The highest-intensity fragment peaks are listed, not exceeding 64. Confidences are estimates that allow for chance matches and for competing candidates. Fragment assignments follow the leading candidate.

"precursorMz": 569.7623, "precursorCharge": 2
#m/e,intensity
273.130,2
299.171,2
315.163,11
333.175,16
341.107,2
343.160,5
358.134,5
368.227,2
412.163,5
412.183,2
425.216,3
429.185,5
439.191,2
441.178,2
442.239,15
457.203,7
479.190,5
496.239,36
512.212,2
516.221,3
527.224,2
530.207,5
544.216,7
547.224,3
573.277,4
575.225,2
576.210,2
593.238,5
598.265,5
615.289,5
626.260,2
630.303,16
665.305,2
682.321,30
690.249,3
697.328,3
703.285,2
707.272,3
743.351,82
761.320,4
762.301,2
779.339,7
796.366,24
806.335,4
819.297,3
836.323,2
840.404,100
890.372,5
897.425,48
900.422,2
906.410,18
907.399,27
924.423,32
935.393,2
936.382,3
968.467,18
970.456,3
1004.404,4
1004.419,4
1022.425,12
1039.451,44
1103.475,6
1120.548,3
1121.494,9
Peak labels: 333.18: y3 +EGK, 496.24: y4 +Y, 682.32: y5 +W, 796.37: y6 +N, 924.42: y7 +Q, 1039.45: y8 +D, 343.16: b3 +VDQ, 457.20: b4 +N, 806.34: b6 +WY, 935.39: b7 +E, 665.31: y5-NH3, 779.34: y6-NH3, 906.41: y7-H2O, 907.40: y7-NH3, 1022.43: y8-NH3, 439.19: b4-H2O, 626.26: b5-NH3, 315.16: a3, 358.13: internal-DQN, 429.19: internal-QNW, 479.19: internal-WYE, 544.22: internal-DQNW, 593.24: internal-NWYE
Best candidate: VDQNWYEGK
Certainty: secure
Not ruled out: none
Elemental formula: C51H71N13O17
Precursor error: +0.8 ppm
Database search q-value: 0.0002
Protein match: Sorbin and SH3 domain-containing protein 2 (SORBS2, O94875)
Residues whose order the peaks leave open: G8-K9

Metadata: Sample organism: Homo sapiens. The proteins had been digested by trypsin. Measurements were performed with timsTOF Pro as the instrument. Multiply charged fragments may be listed at their singly charged m/z, since the data were charge-deconvoluted.